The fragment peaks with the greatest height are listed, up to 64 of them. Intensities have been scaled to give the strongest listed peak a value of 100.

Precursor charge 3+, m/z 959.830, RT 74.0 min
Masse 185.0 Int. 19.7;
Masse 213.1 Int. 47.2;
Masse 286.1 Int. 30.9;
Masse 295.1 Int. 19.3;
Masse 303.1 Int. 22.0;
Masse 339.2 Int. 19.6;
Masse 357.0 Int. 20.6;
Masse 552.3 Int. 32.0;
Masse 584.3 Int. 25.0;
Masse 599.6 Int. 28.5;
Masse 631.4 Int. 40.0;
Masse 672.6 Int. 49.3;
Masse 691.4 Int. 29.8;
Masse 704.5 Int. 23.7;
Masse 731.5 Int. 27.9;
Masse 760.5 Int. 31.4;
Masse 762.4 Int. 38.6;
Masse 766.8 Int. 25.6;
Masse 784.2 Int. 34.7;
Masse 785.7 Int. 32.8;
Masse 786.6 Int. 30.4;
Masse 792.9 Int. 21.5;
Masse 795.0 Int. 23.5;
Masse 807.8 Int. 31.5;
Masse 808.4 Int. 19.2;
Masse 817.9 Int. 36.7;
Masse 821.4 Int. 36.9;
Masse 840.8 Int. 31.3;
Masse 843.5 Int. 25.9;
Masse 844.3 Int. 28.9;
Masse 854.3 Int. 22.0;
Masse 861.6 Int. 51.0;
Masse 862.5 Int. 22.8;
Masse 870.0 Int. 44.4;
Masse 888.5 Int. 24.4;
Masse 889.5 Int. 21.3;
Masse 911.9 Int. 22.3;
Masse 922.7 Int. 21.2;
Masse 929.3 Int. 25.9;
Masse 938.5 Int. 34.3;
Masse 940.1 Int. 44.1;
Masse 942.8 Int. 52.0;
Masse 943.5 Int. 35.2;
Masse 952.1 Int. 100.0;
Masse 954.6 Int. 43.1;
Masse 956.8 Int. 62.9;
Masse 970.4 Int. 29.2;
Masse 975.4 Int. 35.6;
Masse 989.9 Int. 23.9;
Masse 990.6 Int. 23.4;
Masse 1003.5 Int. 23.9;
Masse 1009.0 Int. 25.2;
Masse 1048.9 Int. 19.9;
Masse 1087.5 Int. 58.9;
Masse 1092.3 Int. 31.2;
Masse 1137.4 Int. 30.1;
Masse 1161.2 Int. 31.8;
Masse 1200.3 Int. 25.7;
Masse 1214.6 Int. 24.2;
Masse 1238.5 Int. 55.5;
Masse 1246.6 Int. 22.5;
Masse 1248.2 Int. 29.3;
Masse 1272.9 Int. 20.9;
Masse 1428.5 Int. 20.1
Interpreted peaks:
| m/z | ion |
|---|---|
| 303.1 | y3 |
| 584.3 | b5 |
| 631.4 | y6 |
| 760.5 | y7 |
| 766.8 | b14^2+ |
| 843.5 | y8-H2O or b16-H2O^2+ |
| 861.6 | y8 |
| 862.5 | y8 isotope |
| 1009.0 | b19^2+ |
| 1087.5 | y10 |
| 1272.9 | b11 |
Peptide: LRQVSTTTQEQMGATASLITESLQGAR
Reliability: strong, 90%
Theoretical neutral mass: 2876.4662 Da
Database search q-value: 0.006

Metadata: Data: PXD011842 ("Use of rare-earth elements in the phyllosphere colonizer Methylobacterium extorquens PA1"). The specimen is from Methylorubrum extorquens PA1. The sample: strain: PA1; material: bacterial cells. Protease for the digest: trypsin. The peptide ions were fragmented by HCD; the mass spectrometer was Orbitrap Fusion. Fragment tolerance: 0.5 m/z.